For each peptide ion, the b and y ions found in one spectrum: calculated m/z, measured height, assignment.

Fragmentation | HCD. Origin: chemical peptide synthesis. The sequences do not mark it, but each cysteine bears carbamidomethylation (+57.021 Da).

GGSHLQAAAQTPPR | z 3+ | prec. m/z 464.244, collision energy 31
175.119	29	y1
185.116	16	y3(2+)
235.640	3	y4(2+)
272.172	21	y2
361.683	17	b8(2+)
369.224	100	y3
397.201	10	b9(2+)
406.225	2	y8(2+)
452.225	18	b5
470.272	85	y4
511.754	2	b11(2+)
598.331	50	y5
651.321	66	b7
669.368	39	y6
722.358	71	b8
740.405	6	y7
793.395	30	b9
921.454	9	b10

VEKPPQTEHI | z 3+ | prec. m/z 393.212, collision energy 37
132.102	23	y1
269.161	70	y2
362.685	34	y6(2+)
398.203	16	y3
411.211	59	y7(2+)
499.251	26	y4
627.310	18	y5
724.362	100	y6
821.415	99	y7

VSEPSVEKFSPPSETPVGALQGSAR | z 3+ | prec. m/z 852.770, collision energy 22
175.119	4	y1
187.108	7	b2
316.150	6	b3
390.210	12	y4
413.203	3	b4
478.270	100	y10(2+)
500.235	2	b5
518.268	10	y5
528.793	19	y11(2+)
594.301	2	b11(2+)
631.352	12	y6
642.827	3	b12(2+)
685.357	4	y14(2+)
686.343	5	b13(2+)
702.389	9	y7
728.346	3	b7
733.884	68	y15(2+)
750.864	10	b14(2+)
759.411	38	y8
801.388	54	b15(2+)
849.915	6	b16(2+)
858.479	11	y9
899.449	6	b17(2+)
914.981	2	y18(2+)
927.960	5	b18(2+)
955.532	98	y10
963.478	3	b19(2+)
979.503	5	y19(2+)
1020.020	2	b20(2+)
1029.037	3	y20(2+)
1056.580	12	y11
1090.542	26	b10
1112.560	4	b22(2+)
1121.079	35	y22(2+)
1185.600	7	y23(2+)
1185.622	7	y12
1229.116	3	y24(2+)
1369.707	3	y14
1500.722	3	b14
1601.769	11	b15

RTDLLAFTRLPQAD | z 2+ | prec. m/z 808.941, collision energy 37
134.045	4	y1
205.082	2	y2
258.156	7	b2
333.140	4	y3
373.183	83	b3
430.193	33	y4
459.756	3	b8(2+)
486.267	9	b4
537.806	44	b9(2+)
543.277	6	y5
594.348	8	b10(2+)
599.351	15	b5
642.875	2	b11(2+)
670.388	23	b6
699.378	5	y6
706.904	18	b12(2+)
742.423	20	b13(2+)
800.426	100	y7
817.457	15	b7
918.504	7	b8
947.495	10	y8
1018.532	18	y9
1074.605	2	b9
1131.616	17	y10
1244.700	41	y11
1359.727	6	y12
1460.774	9	y13

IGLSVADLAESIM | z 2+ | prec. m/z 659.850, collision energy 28
150.058	43	y1
171.113	2	b2
263.142	23	y2
284.197	10	b3
371.229	2	b4
470.297	4	b5
541.334	3	b6
1056.557	100	b11
1169.641	25	b12

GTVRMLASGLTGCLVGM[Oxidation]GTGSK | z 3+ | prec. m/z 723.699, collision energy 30
147.113	18	y1
159.076	8	b2
234.145	8	y2
258.145	4	b3
291.166	15	y3
392.214	7	y4
437.234	10	b9(2+)
449.235	20	y5
493.776	12	b10(2+)
544.300	21	b11(2+)
572.811	12	b12(2+)
596.271	14	y6
653.292	100	y7
658.370	17	b6
729.408	24	b7
752.361	64	y8
816.440	15	b8
865.445	24	y9
873.461	46	b9
986.545	38	b10
1025.475	13	y10
1082.497	20	y11
1087.593	8	b11
1144.614	13	b12
1183.545	11	y12
1304.645	8	b13

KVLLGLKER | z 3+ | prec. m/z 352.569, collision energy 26
175.119	8	y1
216.632	6	y3(2+)
228.171	1	b2
273.174	6	y4(2+)
301.685	11	y5(2+)
304.162	21	y2
358.227	34	y6(2+)
414.769	69	y7(2+)
432.257	35	y3
454.339	1	b4
464.303	100	y8(2+)
511.360	7	b5
545.341	7	y4
602.362	47	y5
624.444	2	b6
715.446	36	y6
828.530	3	y7

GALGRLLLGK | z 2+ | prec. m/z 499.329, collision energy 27
129.066	9	b2
147.113	33	y1
204.134	100	y2
242.150	5	b3
284.682	1	b6(2+)
299.171	1	b4
317.218	37	y3
341.224	5	b7(2+)
378.758	6	y7(2+)
397.766	2	b8(2+)
430.302	5	y4
435.300	54	y8(2+)
455.272	6	b5
470.819	12	y9(2+)
543.386	3	y5
568.357	6	b6
681.441	30	b7
699.488	1	y6
756.509	17	y7
794.525	52	b8
851.546	27	b9
869.593	17	y8

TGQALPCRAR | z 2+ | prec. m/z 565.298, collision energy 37
159.076	23	b2
175.119	58	y1
246.156	15	y2
287.135	100	b3
330.174	48	y5(2+)
358.172	85	b4
386.716	16	y6(2+)
422.235	15	y7(2+)
471.256	10	b5
486.264	24	y8(2+)
514.775	37	y9(2+)
562.288	6	y4
659.341	75	y5
772.425	9	y6
843.462	11	y7
884.441	10	b8
955.478	14	b9

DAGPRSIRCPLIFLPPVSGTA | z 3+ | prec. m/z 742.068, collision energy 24
191.103	9	y2
248.124	4	y3
335.156	5	y4
531.277	2	y6
612.319	1	b11(2+)
628.330	19	y7
668.861	4	b12(2+)
742.396	100	b13(2+)
798.938	77	b14(2+)
847.464	5	b15(2+)
945.525	59	b17(2+)
989.041	19	b18(2+)
1017.551	21	b19(2+)

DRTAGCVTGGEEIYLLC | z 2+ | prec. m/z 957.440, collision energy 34
179.048	100	y1
272.135	2	b2
292.133	58	y2
373.183	3	b3
405.217	4	y3
431.198	2	b8(2+)
444.220	4	b4
459.709	2	b9(2+)
488.219	5	b10(2+)
501.242	2	b5
552.741	14	b11(2+)
568.280	3	y4
617.262	33	b12(2+)
661.272	8	b6
673.804	8	b13(2+)
755.336	4	b14(2+)
760.341	17	b7
861.388	15	b8
918.410	6	b9
975.431	10	b10
1104.474	17	b11
1233.516	66	b12
1346.600	36	b13
1509.664	25	b14
1622.748	14	b15
1735.832	3	b16

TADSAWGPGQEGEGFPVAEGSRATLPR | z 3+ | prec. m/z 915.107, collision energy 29
173.092	6	b2
175.119	5	y1
272.172	4	y2
288.119	9	b3
375.151	4	b4
429.251	4	y8(2+)
446.188	10	b5
529.291	4	y10(2+)
627.352	13	y12(2+)
632.267	4	b6
689.289	9	b7
700.886	1	y13(2+)
729.397	16	y14(2+)
793.918	2	y15(2+)
822.429	28	y16(2+)
886.950	23	y17(2+)
950.979	6	y18(2+)
979.490	7	y19(2+)
1028.016	75	y20(2+)
1056.527	100	y21(2+)
1149.567	29	y22(2+)
1185.085	5	y23(2+)

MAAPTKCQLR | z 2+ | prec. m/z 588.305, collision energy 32
175.119	42	y1
203.085	41	b2
274.122	20	b3
352.697	4	y5(2+)
403.221	7	y6(2+)
416.262	3	y3
451.747	100	y7(2+)
487.266	52	y8(2+)
501.249	58	b9(2+)
522.785	12	y9(2+)
576.292	18	y4
704.387	15	y5
805.435	15	y6
902.488	63	y7
973.525	18	y8
1044.562	6	y9

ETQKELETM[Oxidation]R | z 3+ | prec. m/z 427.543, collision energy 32
161.581	1	y2(2+)
175.119	25	y1
212.105	10	y3(2+)
231.098	3	b2
322.154	22	y2
423.202	100	y3
461.737	16	y7(2+)
487.251	4	b4
525.766	2	y8(2+)
552.245	71	y4
576.290	3	y9(2+)
616.294	5	b5
665.329	18	y5
729.378	2	b6
794.371	13	y6
922.466	4	y7